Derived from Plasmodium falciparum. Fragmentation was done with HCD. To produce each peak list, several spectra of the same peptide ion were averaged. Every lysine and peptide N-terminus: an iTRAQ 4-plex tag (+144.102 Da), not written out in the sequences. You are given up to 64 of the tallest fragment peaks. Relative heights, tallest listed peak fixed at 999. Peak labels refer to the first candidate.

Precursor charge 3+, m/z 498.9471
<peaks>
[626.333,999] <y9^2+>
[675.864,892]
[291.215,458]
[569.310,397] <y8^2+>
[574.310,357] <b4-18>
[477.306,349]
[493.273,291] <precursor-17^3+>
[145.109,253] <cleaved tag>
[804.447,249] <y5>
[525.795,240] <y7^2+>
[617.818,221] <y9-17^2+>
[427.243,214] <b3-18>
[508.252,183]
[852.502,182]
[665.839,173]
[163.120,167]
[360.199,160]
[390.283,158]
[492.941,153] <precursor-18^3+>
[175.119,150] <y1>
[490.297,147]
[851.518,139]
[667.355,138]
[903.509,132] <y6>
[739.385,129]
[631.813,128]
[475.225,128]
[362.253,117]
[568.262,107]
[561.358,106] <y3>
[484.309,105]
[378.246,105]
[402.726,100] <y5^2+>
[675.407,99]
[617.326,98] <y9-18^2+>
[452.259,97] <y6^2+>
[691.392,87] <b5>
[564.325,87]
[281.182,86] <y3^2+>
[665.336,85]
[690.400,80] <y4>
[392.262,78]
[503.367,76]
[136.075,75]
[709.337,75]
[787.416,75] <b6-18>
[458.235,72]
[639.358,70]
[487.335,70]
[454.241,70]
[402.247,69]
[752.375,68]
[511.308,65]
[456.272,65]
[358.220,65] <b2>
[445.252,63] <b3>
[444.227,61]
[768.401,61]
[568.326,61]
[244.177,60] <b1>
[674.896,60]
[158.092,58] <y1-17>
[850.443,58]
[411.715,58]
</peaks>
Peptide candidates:
- VNSFVNENKR: very high, 99%
Matched intensity: 46%
Cleavages seen: 8 of 9
Residues the ladder does not order: N8-K9